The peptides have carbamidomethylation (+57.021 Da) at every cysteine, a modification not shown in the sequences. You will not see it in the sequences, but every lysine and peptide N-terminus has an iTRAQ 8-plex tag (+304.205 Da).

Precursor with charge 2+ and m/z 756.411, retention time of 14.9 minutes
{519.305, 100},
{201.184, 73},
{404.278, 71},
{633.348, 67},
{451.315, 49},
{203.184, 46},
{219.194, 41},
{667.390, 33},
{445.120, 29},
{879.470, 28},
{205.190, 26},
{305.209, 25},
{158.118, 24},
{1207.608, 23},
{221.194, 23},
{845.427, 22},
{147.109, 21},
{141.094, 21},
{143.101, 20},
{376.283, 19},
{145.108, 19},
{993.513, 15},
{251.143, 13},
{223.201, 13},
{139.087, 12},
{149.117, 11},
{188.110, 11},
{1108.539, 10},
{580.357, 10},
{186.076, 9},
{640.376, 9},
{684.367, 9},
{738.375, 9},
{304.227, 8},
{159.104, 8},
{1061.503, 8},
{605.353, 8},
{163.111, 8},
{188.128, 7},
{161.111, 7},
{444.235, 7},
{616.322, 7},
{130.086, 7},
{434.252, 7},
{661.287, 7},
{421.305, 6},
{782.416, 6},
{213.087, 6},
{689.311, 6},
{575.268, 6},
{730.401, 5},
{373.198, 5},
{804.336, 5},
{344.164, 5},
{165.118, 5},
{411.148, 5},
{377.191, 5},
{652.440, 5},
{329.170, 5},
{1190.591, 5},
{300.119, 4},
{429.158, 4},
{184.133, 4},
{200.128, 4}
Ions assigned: y1 451.315, y2 580.357, y3 667.390, y4 782.416, y5 879.470, y6 993.513, y7 1108.539, b1 404.278, b2 519.305, b3 633.348, b4 730.401, b5 845.427, b7 1061.503, b3-NH3 616.322, a1 376.283, a3 605.353, PD internal 213.087, PDS internal 300.119, PDSE internal 429.158, whole tag 305.209
Putative IDs:
1. VDNPDSEK, probability 99%
Elemental formula: C50[13C]14H106N16[15N]2O23 | Bonds covered: 7 of 7 | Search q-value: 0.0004 | Protein match: Nuclear pore complex protein Nup54 (Nup54, P70582) | Order not shown by the fragments: none

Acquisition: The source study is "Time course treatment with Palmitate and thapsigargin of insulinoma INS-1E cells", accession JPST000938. Sample source (organism): Rattus rattus. Experimental condition: material: INS-1E insulinoma cells; strain: INS-1E. The protease used was trypsin. These are HCD spectra acquired on LTQ Orbitrap Velos.